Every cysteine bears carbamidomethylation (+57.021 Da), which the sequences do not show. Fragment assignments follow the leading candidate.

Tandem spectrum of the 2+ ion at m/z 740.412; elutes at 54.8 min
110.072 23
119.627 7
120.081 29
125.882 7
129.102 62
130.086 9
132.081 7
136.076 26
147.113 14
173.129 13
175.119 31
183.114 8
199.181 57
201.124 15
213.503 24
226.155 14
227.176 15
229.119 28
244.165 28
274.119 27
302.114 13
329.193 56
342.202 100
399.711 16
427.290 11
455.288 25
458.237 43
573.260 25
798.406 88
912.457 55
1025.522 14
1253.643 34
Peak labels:
* 175.119 = y1
* 329.193 = y3
* 458.237 = y4
* 573.260 = y5
* 798.406 = y7
* 399.711 = y7^2+
* 912.457 = y8
* 1025.522 = y9
* 1253.643 = y11
* 227.176 = b2
* 342.202 = b3
* 455.288 = b4
* 199.181 = a2
* 427.290 = a4
* 201.124 = internal ID-28
* 226.155 = internal PK
* 229.119 = internal ID
Interpretation: LIDLLNPKDEPGR - tentative, 50% / LIDILNPKDEPGR - tentative, 50%
I/L variants: identical fragment masses.

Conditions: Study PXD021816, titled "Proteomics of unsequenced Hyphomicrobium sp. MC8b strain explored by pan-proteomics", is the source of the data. The sample analysed here came from Hyphomicrobium sp. MC8b. Sample conditions: strain: MC8b; material: cells; medium: mineral minimal medium; time: exponential phase; genome: PRJEB40967. Protease used: trypsin. Mass spectrometer used: Q Exactive HF.